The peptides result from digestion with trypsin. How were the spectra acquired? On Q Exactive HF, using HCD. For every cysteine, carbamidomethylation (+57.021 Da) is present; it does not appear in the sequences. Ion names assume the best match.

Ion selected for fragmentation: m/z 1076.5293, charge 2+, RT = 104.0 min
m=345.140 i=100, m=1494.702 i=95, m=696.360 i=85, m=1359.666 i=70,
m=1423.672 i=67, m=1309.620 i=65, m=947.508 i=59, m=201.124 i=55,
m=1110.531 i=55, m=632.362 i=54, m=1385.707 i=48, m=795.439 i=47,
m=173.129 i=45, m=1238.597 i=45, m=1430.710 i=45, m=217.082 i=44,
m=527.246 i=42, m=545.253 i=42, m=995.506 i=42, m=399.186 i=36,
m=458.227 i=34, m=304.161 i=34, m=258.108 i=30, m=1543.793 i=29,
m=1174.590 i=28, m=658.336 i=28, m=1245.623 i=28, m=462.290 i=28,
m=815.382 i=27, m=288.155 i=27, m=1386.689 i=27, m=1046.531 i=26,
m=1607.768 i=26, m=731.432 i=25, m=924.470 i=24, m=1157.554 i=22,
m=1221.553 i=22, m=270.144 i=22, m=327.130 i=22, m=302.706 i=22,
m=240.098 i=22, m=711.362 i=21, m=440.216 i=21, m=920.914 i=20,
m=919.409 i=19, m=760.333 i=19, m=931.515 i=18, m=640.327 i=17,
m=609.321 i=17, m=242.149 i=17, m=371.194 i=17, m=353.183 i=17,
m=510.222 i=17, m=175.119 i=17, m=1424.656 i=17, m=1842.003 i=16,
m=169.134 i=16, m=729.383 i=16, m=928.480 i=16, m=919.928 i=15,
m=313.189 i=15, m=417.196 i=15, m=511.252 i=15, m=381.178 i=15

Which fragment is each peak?
ion	m/z
y4	462.290
y5	609.321
y6	696.360
y7	795.439
y8	924.470
y9	995.506
y10	1110.531
y11	1238.597
y12	1309.620
y13	1423.672
y14	1494.702
y15	1607.768
b2	201.124
b3	288.155
b4	417.196
b5	545.253
b6	658.336
b7	729.383
b11	1157.554
y6-CH4SO	632.362
y7-CH4SO	731.432
y10-CH4SO	1046.531
y11-CH4SO	1174.590
y11-NH3	1221.553
y12-CH4SO	1245.623
y13-CH4SO	1359.666
y14-CH4SO	1430.710
y15-CH4SO	1543.793
b3-H2O	270.144
b4-H2O	399.186
b5-H2O	527.246
b6-H2O	640.327
b7-H2O	711.362
a2	173.129
internal-SE	217.082
internal-EQ-H2O	240.098
internal-QL	242.149
internal-EQ	258.108
internal-QLA	313.189
internal-SEQ-H2O	327.130
internal-SEQ	345.140
internal-EQL-H2O	353.183
internal-EQL	371.194
internal-LSEQ	458.227

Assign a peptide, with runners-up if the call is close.
SLSEQLANAQDAEVSM(ox)TTLK, 99%

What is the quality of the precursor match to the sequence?
Theoretical m/z = 1076.5255, thus error = +3.5 ppm.